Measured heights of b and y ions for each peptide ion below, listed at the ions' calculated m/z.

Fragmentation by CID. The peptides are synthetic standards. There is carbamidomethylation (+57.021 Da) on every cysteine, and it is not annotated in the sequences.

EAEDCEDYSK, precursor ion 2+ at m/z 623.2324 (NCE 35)
201.087, 4 [b2]
234.145, 65 [y2]
321.142, 1 [y5^2]
330.130, 4 [b3]
397.208, 51 [y3]
401.158, 4 [y6^2]
445.157, 10 [b4]
458.671, 22 [y7^2]
512.235, 88 [y4]
523.193, 43 [y8^2]
558.711, 10 [y9^2]
605.187, 80 [b5]
641.278, 88 [y5]
734.230, 4 [b6]
801.308, 78 [y6]
849.257, 8 [b7]
916.335, 100 [y7]
1012.320, 9 [b8]
1045.378, 28 [y8]
1099.352, 5 [b9]
1116.415, 1 [y9]

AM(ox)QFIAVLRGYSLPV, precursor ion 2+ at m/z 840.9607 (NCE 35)
328.223, 5 [y3]
347.138, 1 [b3]
396.224, 1 [y7^2]
415.255, 3 [y4]
494.207, 3 [b4]
502.300, 1 [y9^2]
523.794, 2 [b9^2]
552.305, 1 [b10^2]
578.318, 1 [y5]
594.361, 1 [y11^2]
607.291, 6 [b5]
633.837, 2 [b11^2]
635.340, 4 [y6]
667.895, 2 [y12^2]
677.353, 15 [b12^2]
678.328, 5 [b6]
733.895, 19 [b13^2]
777.396, 10 [b7]
782.421, 10 [b14^2]
791.441, 17 [y7]
805.442, 1 [y14^2]
890.480, 8 [b8]
904.525, 16 [y8]
1003.594, 9 [y9]
1046.582, 18 [b9]
1074.631, 16 [y10]
1103.603, 3 [b10]
1187.715, 5 [y11]
1266.666, 23 [b11]
1334.783, 2 [y12]
1353.698, 13 [b12]
1462.842, 2 [y13]
1466.782, 100 [b13]

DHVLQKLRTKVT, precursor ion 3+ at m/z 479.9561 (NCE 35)
219.134, 4 [y2]
253.093, 33 [b2]
297.156, 1 [b5^2]
302.692, 1 [y5^2]
347.229, 1 [y3]
352.162, 18 [b3]
359.235, 3 [y6^2]
417.745, 1 [b7^2]
448.277, 3 [y4]
495.796, 1 [b8^2]
543.853, 61 [y9^2]
546.320, 3 [b9^2]
593.304, 100 [b5]
593.388, 100 [y10^2]
604.378, 3 [y5]
610.367, 24 [b10^2]
659.901, 29 [b11^2]
661.917, 1 [y11^2]
717.462, 3 [y6]
721.399, 1 [b6]
834.483, 1 [b7]
845.557, 2 [y7]
973.615, 1 [y8]
990.584, 1 [b8]

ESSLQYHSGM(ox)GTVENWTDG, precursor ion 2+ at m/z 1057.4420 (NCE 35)
304.114, 1 [b3]
417.198, 1 [b4]
478.193, 16 [y4]
495.220, 3 [b9^2]
545.257, 4 [b5]
568.737, 2 [b10^2]
592.236, 21 [y5]
647.772, 2 [b12^2]
697.306, 2 [b13^2]
703.786, 8 [y13^2]
708.320, 5 [b6]
721.279, 22 [y6]
761.828, 1 [b14^2]
785.317, 1 [y14^2]
818.849, 12 [b15^2]
820.347, 15 [y7]
845.379, 24 [b7]
849.347, 16 [y15^2]
905.889, 14 [y16^2]
911.889, 97 [b16^2]
921.395, 11 [y8]
932.411, 13 [b8]
949.405, 29 [y17^2]
962.413, 56 [b17^2]
978.416, 36 [y9]
989.432, 12 [b9]
992.921, 6 [y18^2]
1019.926, 100 [b18^2]
1125.452, 5 [y10]
1136.468, 36 [b10]
1182.473, 9 [y11]
1193.489, 8 [b11]
1269.505, 18 [y12]
1294.537, 25 [b12]
1393.605, 79 [b13]
1406.564, 17 [y13]
1522.648, 68 [b14]
1569.627, 37 [y14]
1636.691, 51 [b15]
1697.686, 13 [y15]
1810.770, 1 [y16]
1822.770, 6 [b16]

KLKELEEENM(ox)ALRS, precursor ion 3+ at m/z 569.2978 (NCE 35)
242.186, 9 [b2]
250.166, 1 [b4^2]
262.151, 54 [y2]
297.157, 6 [y5^2]
306.708, 4 [b5^2]
354.179, 25 [y6^2]
370.281, 9 [b3]
371.229, 16 [b6^2]
375.235, 46 [y3]
418.700, 13 [y7^2]
435.750, 10 [b7^2]
446.272, 100 [y4]
483.221, 14 [y8^2]
499.324, 8 [b4]
500.271, 36 [b8^2]
593.308, 47 [y5]
604.285, 8 [y10^2]
612.408, 17 [b5]
630.811, 33 [b10^2]
666.329, 24 [b11^2]
668.806, 5 [y11^2]
707.350, 54 [y6]
722.871, 47 [b12^2]
732.854, 33 [y12^2]
741.451, 21 [b6]
789.396, 82 [y13^2]
800.922, 10 [b13^2]
836.393, 21 [y7]
870.493, 17 [b7]
965.436, 12 [y8]
999.536, 15 [b8]
1094.478, 1 [y9]
1113.579, 4 [b9]
1207.562, 1 [y10]
1260.614, 1 [b10]
1331.651, 1 [b11]
1336.605, 1 [y11]

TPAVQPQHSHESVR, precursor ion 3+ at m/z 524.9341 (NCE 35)
175.119, 2 [y1]
181.113, 1 [y3^2]
199.108, 8 [b2]
270.145, 13 [b3]
274.187, 1 [y2]
314.164, 2 [y5^2]
357.680, 5 [y6^2]
361.219, 7 [y3]
369.213, 9 [b4]
426.210, 6 [y7^2]
430.225, 3 [b8^2]
473.741, 5 [b9^2]
490.239, 8 [y8^2]
490.262, 8 [y4]
497.272, 13 [b5]
538.765, 61 [y9^2]
542.270, 1 [b10^2]
594.325, 66 [b6]
602.794, 12 [y10^2]
606.791, 2 [b11^2]
627.321, 7 [y5]
650.307, 4 [b12^2]
652.329, 34 [y11^2]
687.847, 100 [y12^2]
699.842, 3 [b13^2]
714.353, 5 [y6]
722.383, 2 [b7]
736.374, 15 [y13^2]
851.412, 4 [y7]
859.442, 1 [b8]
946.474, 1 [b9]
979.470, 1 [y8]
1076.523, 4 [y9]
1212.576, 1 [b11]